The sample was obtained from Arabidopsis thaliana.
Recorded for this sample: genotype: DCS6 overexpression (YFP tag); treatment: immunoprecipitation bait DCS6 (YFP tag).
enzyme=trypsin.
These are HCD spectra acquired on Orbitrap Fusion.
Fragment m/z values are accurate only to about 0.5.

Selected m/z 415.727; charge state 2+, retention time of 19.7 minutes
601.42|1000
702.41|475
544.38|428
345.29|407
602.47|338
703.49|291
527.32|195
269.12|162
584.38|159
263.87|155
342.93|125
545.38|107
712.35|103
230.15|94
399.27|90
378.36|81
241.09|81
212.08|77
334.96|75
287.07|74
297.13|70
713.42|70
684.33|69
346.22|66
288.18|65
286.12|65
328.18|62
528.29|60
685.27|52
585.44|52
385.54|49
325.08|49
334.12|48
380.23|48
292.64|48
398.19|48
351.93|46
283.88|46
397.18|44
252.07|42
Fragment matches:
| m/z | ion |
|---|---|
| 345.29 | y3 +GIR |
| 544.38 | y5 +QA |
| 601.42 | y6 +G |
| 702.41 | y7 +T |
| 230.15 | b3 +GAT |
| 287.07 | b4 +G |
| 328.18 | y3-NH3 |
| 399.27 | y4-NH3 |
| 527.32 | y5-NH3 |
| 584.38 | y6-NH3 |
| 684.33 | y7-H2O |
| 342.93 | y7-H2O²⁺ |
| 378.36 | y8-H2O²⁺ |
| 212.08 | b3-H2O |
| 269.12 | b4-H2O |
| 397.18 | b5-H2O |
| 398.19 | b5-NH3 |
| 528.29 | y5-NH3+i |
| 545.38 | y5+i |
| 585.44 | y6-NH3+i |
| 602.47 | y6+i |
Candidate: GATGQAGIR
Confidence: 99%
PTMs: none | Theoretical neutral mass: 829.4406 Da | Matched intensity: 74% | Bonds covered: 4 of 8 | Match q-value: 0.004 | Neutral mass: 829.439 Da | Termini: one end was not made by the enzyme